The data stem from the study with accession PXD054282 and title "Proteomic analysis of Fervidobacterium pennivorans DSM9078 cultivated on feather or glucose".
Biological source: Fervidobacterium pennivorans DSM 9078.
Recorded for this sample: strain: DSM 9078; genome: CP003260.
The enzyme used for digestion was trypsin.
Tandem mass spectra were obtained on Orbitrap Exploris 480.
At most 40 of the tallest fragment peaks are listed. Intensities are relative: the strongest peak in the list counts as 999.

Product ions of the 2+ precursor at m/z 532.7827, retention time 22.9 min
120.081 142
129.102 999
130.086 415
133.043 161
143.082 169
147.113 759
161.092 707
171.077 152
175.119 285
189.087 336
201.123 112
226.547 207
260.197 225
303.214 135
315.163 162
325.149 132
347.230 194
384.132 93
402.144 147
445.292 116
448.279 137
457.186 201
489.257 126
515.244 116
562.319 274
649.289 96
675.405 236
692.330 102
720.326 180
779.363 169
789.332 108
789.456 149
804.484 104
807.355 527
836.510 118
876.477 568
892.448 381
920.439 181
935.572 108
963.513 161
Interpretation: TSSNLNTSLK
Probability: 0.99
Modified residues: none
Chemical formula: C43H77N13O18
Precursor mass error: -0.1 ppm
Bond coverage: 9 of 9
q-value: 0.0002
From protein: Bacterial capsule synthesis protein PGA_cap (Ferpe_1145, H9UCK3)
Residues: 366-375
Peak annotations:
120.081 142 unassigned
129.102 999 y1-H2O
130.086 415 y1-NH3
133.043 161 unassigned
143.082 169 unassigned
147.113 759 y1
161.092 707 a2
171.077 152 b2-H2O
175.119 285 unassigned
189.087 336 b2
201.123 112 int(SL)
226.547 207 unassigned
260.197 225 y2
303.214 135 unassigned
315.163 162 unassigned
325.149 132 unassigned
347.230 194 y3
384.132 93 unassigned
402.144 147 unassigned
445.292 116 unassigned
448.279 137 y4
457.186 201 unassigned
489.257 126 unassigned
515.244 116 unassigned
562.319 274 y5
649.289 96 unassigned
675.405 236 y6
692.330 102 unassigned
720.326 180 unassigned
779.363 169 unassigned
789.332 108 unassigned
789.456 149 y7
804.484 104 unassigned
807.355 527 unassigned
836.510 118 unassigned
876.477 568 y8
892.448 381 unassigned
920.439 181 unassigned
935.572 108 unassigned
963.513 161 y9
Apparently also in the isolation window: RGGAFC[+57.0215]ASIK (2+, m/z 533.78): 489.257 b5, 649.289 b6, 720.326 b7, 807.355 b8, 920.439 b9